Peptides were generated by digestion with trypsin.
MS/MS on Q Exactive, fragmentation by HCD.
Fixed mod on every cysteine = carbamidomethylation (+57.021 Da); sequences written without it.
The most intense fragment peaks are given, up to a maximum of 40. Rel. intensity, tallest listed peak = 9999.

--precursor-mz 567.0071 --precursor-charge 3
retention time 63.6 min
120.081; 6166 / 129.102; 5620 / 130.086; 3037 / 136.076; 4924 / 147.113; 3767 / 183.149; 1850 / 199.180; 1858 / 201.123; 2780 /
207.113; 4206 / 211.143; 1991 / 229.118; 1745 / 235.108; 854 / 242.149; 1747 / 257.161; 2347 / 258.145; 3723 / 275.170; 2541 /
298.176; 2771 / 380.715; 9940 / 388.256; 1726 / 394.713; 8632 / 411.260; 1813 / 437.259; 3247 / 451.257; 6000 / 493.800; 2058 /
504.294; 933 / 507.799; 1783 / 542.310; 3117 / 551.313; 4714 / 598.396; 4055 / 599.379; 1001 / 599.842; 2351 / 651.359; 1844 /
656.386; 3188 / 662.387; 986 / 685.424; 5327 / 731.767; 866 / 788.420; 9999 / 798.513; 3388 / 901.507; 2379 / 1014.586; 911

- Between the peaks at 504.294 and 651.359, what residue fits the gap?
  The separation is 147.065, consistent with phenylalanine (F) at residue mass 147.068.

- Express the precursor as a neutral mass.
  First m/z − 1.00728, then × 3: 1697.999 Da.

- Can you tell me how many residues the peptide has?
  The peptide has 14 residues.

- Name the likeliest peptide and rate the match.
  AYIRFHLISPLIQK
Confidence in the match: very high

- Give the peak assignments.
  b6 (788.420), b6^2 (394.713), imm. F (120.081), b7^2 (451.257), y1-H2O (129.102), y6 (685.424), imm. Y (136.076), b9^2 (551.313), a2 (207.113), y5 (598.396), y1 (147.113), y2-NH3 (258.145), y7 (798.513), b11^2 (656.386), b9-H2O^2 (542.310), y1-NH3 (130.086), internal IS (201.123), internal ISP (298.176), y2 (275.170), b7 (901.507), b10^2 (599.842), y2-H2O (257.161), internal PL (211.143), internal PL-CO (183.149), b5 (651.359), internal LISP (411.260), b8^2 (507.799), internal IQ (242.149), y3 (388.256), b4 (504.294), b8 (1014.586), b2 (235.108)

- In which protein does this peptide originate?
  Nardilysin (Nrdc, Q8BHG1), residues 715 to 728.

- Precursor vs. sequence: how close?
  Since the calculated m/z is 567.0066, the error works out to +0.8 ppm.

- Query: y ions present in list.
  y1, y2, y3, y5, y6 and y7.

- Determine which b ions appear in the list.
  b2, b4, b5, b6, b7, b8, b9, b10 and b11.